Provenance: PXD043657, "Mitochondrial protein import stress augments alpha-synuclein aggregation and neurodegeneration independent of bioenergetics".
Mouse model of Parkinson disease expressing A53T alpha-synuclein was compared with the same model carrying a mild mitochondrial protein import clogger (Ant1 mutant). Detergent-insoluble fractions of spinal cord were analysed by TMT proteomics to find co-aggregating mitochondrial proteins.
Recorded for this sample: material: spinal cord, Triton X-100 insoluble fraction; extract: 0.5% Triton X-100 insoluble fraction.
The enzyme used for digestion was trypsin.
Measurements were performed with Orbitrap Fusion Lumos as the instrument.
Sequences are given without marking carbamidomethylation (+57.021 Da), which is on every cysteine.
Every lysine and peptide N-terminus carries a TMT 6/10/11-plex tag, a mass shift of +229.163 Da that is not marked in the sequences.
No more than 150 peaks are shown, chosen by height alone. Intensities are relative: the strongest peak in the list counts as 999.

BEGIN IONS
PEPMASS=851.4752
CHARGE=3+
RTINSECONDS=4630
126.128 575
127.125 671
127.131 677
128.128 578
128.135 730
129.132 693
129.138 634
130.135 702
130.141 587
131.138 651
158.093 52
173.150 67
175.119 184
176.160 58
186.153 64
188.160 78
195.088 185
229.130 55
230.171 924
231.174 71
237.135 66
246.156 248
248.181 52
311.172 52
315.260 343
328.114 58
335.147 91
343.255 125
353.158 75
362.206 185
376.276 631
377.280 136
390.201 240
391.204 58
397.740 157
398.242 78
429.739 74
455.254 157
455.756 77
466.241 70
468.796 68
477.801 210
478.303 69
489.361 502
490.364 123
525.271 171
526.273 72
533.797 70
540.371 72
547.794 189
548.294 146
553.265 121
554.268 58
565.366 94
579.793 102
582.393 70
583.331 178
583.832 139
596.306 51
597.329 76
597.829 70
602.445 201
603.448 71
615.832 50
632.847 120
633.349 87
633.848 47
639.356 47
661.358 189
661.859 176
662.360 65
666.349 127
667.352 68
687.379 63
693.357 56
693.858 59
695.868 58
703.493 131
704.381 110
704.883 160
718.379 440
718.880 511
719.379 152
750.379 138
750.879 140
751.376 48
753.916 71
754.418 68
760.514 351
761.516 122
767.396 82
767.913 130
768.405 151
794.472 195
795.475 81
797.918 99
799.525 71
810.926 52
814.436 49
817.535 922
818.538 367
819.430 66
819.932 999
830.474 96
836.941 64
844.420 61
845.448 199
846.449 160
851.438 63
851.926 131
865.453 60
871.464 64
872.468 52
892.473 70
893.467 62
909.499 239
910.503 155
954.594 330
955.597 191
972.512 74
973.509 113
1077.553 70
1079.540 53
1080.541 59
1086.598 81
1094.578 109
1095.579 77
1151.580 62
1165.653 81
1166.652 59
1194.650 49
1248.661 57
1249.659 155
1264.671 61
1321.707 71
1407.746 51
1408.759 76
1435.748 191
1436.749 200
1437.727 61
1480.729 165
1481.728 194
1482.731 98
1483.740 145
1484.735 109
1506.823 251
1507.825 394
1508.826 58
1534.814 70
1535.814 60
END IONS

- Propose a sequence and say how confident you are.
  IM[Oxidation]RPDDANVAGNVHGGTILK, almost certain

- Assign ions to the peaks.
  126.128 is reporter ion, 127.125 is reporter ion, 127.131 is reporter ion, 128.128 is reporter ion, 128.135 is reporter ion, 129.132 is reporter ion, 129.138 is reporter ion, 130.135 is reporter ion, 130.141 is reporter ion, 131.138 is reporter ion, 230.171 is intact tag, 231.174 is intact tag 13C, 315.260 is a1, 328.114 is internal PDD, 343.255 is b1, 353.158 is internal HGGT, 376.276 is y1, 377.280 is y1 13C, 429.739 is b5++, 468.796 is y7-H2O++, 477.801 is y7++, 478.303 is y7++ 13C, 489.361 is y2, 490.364 is y2 13C, 579.793 is b8++, 582.393 is b3-CH4SO, 602.445 is y3, 603.448 is y3 13C, 693.357 is b11++, 693.858 is b11++ 13C, 703.493 is y4, 750.379 is b12++, 750.879 is b12++ 13C, 751.376 is b12++ 13C2, 760.514 is y5, 761.516 is y5 13C, 794.472 is b5-CH4SO, 795.475 is b5-CH4SO 13C, 799.525 is y6-H2O, 817.535 is y6, 818.538 is y6 13C, 909.499 is b6-CH4SO, 910.503 is b6-CH4SO 13C, 954.594 is y7, 955.597 is y7 13C, 1094.578 is b8-CH4SO, 1095.579 is b8-CH4SO 13C, 1321.707 is b11-CH4SO, 1435.748 is b12-CH4SO, 1436.749 is b12-CH4SO 13C, 1481.728 is b12-H2O, 1482.731 is b12-H2O 13C, 1483.740 is b12-H2O 13C2, 1484.735 is b12-H2O 13C3, 1534.814 is b13-CH4SO, 1535.814 is b13-CH4SO 13C

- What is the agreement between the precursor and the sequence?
  The calculated value is m/z 851.4722, and the resulting error is +3.6 ppm.